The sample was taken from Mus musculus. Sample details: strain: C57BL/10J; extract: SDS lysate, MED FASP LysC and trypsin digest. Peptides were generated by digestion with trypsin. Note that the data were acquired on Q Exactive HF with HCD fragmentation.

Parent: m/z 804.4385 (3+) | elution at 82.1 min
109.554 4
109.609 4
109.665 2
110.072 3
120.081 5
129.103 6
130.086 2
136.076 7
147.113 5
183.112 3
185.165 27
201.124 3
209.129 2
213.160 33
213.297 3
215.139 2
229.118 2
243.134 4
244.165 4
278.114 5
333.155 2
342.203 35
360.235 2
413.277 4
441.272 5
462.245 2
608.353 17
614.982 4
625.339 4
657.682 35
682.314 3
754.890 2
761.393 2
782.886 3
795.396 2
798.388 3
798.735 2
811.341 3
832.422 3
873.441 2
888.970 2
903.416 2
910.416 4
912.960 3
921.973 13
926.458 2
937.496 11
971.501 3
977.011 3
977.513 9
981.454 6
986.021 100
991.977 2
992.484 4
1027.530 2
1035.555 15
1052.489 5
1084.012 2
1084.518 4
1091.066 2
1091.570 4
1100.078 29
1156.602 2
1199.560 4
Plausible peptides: {"VLEVPPIVYLRQEQEEEGRK": "99%"}
Formula: C107H175N29O34 | Theoretical neutral mass: 2410.2856 Da | Error: +3.3 ppm | Protein: Cytosolic acyl coenzyme A thioester hydrolase (Acot7, Q91V12) | Location: 174-193 | Taxon: Mus musculus | Measured neutral mass: 2410.294 Da | Residues whose order the peaks leave open: V1-L2, Y9-E17, G18-R19
Assignments: 129.103 y1-H2O+, 130.086 y1-NH3+, 136.076 Imm-Y, 147.113 y1+, 185.165 a2+, 201.124 int EV-CO, 213.160 b2+, 215.139 int LE-CO, 229.118 int EV, 243.134 int LE, 342.203 b3+, 360.235 y3+, 413.277 a4+, 441.272 b4+, 782.886 y12++, 832.422 y13++, 888.970 y14++, 937.496 y15++, 977.011 y16-H2O++, 977.513 y16-NH3++, 986.021 y16++, 1035.555 y17++, 1091.066 y18-H2O++, 1091.570 y18-NH3++, 1100.078 y18++